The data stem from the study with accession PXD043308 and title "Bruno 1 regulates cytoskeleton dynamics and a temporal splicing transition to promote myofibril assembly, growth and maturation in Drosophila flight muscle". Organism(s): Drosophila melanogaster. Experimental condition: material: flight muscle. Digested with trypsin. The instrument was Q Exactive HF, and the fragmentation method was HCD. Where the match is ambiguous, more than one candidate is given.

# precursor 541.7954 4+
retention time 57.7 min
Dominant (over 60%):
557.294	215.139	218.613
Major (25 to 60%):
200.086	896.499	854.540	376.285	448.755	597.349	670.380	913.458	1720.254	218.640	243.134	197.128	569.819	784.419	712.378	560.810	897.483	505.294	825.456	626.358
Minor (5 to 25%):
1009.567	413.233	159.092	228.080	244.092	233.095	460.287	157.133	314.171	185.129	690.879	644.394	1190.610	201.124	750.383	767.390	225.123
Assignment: LSQLDQVEKDLTALQATIR, carrying a sodium ion in place of a proton (+21.982 Da) at an undetermined site
ID confidence: possible
Observed mass: 2163.152 Da
Fragment matches: 201.12: b2, 460.29: y4, 557.29: b5, 626.36: y11²⁺, 690.88: y12²⁺, 767.39: b7-NH3, 784.42: b7, 913.46: b8